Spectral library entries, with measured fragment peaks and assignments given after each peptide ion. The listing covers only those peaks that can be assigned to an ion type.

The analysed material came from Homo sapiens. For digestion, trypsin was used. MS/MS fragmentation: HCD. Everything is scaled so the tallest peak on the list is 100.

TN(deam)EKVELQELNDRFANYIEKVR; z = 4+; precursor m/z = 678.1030
102.06	16	Imm-E
120.08	30	Imm-F
136.08	73	Imm-Y
175.12	23	y1
217.08	17	b2
229.12	15	int(VE)
346.12	14	b3
402.28	25	y3
531.33	100	y4
573.29	15	b5
624.09	16	y20++++
644.41	37	y5
673.85	14	precursor-NH3++++
674.10	21	precursor-NH3++++ isotope
702.33	17	b6
762.90	42	y12++
807.47	14	y6
815.41	21	b7
819.44	42	y13++
859.43	26	b14++
883.96	52	y14++
947.99	22	y15++
951.97	42	b16++
1004.54	16	y16++
1033.50	13	b17++
Confidence: confident